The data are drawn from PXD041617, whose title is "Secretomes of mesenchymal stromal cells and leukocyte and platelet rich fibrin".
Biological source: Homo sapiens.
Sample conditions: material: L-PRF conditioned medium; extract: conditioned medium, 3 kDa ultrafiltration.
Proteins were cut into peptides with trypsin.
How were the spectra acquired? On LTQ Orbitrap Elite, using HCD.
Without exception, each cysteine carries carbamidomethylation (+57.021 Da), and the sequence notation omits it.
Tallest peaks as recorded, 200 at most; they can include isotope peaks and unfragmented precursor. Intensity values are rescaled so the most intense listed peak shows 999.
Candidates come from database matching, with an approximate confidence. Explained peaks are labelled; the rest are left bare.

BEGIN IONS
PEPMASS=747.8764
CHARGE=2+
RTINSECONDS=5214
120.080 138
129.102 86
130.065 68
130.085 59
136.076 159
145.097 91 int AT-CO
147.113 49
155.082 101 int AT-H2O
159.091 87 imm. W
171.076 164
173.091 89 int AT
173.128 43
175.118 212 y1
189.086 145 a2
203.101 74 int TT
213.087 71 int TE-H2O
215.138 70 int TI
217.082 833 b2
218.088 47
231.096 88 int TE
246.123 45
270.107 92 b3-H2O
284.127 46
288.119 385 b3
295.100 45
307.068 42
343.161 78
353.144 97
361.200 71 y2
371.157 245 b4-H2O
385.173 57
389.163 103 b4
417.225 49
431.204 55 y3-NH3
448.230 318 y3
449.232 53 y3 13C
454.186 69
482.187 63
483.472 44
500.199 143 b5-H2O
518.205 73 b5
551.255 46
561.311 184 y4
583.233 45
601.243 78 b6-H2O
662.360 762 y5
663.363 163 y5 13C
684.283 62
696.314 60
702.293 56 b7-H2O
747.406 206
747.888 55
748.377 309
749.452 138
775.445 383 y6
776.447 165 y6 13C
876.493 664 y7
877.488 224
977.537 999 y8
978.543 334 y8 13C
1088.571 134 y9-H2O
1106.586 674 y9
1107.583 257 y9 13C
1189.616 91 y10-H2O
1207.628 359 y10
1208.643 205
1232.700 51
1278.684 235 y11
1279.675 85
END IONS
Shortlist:
- TDATETTITISWR, probability 0.99
Calculated monoisotopic mass: 1493.7362 Da
Precursor error: +1.4 ppm
Intensity explained: 75%
Backbone bonds with an ion: 11 of 12
Species: Homo sapiens